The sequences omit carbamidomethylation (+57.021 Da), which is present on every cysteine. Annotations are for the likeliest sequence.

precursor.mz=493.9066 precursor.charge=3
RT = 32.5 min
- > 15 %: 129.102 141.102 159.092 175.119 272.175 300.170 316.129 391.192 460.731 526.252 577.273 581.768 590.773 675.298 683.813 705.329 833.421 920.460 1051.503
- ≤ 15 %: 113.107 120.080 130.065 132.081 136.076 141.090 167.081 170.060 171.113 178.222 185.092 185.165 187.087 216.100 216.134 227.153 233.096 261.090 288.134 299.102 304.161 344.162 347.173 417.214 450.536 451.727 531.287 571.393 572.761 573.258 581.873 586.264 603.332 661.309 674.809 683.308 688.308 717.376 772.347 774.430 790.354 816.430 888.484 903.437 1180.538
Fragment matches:
y1 +R 175.119
y2 +E 304.161
y3 +S 391.192
y4 +W 577.273
y5 +Q 705.329
y6 +K 833.421
y6(2+) 417.214
y7 +S 920.460
y7(2+) 460.731
y8 +M 1051.503
y8(2+) 526.252
y9 +E 1180.538
y9(2+) 590.773
y10(2+) +W 683.813
b2 +IW 300.170
b7 903.437
y5-17 688.308
y5-18(2+) 344.162
y7-18(2+) 451.727
y9-18(2+) 581.768
y10-18(2+) 674.809
y10-17(2+) 675.298
a2 272.175
int(SK) 216.134
int(EM-28) 233.096
int(EM) 261.090
int(WE-28) 288.134
int(WE) 316.129
int(MSK) 347.173
imm(W) 159.092
Proposed sequence: IWEMSKQWSER (high)
Molecular formula: C66H98N18O19S; Theoretical neutral mass: 1478.6976 Da; Precursor error: +0.2 ppm; Intensity explained: 76%; Cleavages seen: 10 of 10; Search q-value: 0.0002; Order not fixed by the main ion series: none

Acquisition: The sample: run type: standard; material: synthetic tryptic peptide pool. MS2 spectra: HCD, acquired on Orbitrap Fusion ETD. The sample consists of synthetic peptides.